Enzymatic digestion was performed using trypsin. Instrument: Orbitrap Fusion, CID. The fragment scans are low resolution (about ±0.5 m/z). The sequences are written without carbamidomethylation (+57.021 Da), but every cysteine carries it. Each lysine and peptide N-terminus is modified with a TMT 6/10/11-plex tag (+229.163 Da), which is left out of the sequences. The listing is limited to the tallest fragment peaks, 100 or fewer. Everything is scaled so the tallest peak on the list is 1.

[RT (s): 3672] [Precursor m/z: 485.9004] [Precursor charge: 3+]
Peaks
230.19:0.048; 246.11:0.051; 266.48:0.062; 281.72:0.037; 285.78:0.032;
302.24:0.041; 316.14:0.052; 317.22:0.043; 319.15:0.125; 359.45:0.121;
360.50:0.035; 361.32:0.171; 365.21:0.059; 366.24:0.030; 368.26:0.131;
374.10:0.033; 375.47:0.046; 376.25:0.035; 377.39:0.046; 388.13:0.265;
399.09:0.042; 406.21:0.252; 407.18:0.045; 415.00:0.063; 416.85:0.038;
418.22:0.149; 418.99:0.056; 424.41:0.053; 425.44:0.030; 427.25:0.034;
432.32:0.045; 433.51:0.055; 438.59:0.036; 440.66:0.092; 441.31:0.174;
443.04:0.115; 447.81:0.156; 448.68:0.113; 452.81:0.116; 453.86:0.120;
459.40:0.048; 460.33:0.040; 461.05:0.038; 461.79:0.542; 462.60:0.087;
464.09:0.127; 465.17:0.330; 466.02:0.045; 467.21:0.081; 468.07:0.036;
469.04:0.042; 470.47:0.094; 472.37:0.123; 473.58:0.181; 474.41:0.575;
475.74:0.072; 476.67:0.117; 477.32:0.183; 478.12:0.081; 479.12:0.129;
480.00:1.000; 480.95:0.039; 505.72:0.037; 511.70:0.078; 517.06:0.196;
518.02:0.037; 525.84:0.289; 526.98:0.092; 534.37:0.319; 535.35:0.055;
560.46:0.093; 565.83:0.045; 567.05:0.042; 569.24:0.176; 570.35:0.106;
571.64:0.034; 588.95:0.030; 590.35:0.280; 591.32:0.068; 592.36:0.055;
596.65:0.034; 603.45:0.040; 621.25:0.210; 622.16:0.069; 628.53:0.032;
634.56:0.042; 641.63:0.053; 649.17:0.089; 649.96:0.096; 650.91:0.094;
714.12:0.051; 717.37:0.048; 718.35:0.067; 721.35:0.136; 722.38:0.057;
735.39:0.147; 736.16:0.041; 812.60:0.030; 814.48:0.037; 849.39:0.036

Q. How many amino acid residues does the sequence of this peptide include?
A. Its length is 12 residues.

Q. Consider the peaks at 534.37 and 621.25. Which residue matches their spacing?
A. Observed difference: 86.88. Matching residue: serine (S). Residue mass: 87.03.

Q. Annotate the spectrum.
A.
y3 +GSR	319.15
y4 +S	406.21
y5 +A	477.32
y6 +G	534.37
y7 +S	621.25
y8 +N	735.39
y8^2	368.26
b3 +SCI	590.35
b4 +M	721.35
b6^2 +NS	461.79
b8^2 +GA	525.84
b9^2 +S	569.24
b6-18^2	452.81
b9-18^2	560.46
p-18^3	480.00
y4+i	407.18
y6+i	535.35
b3+i	591.32
y7+i	622.16
b4+i	722.38

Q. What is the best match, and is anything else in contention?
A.
* SCIMNSGASGSR | almost certain, 99%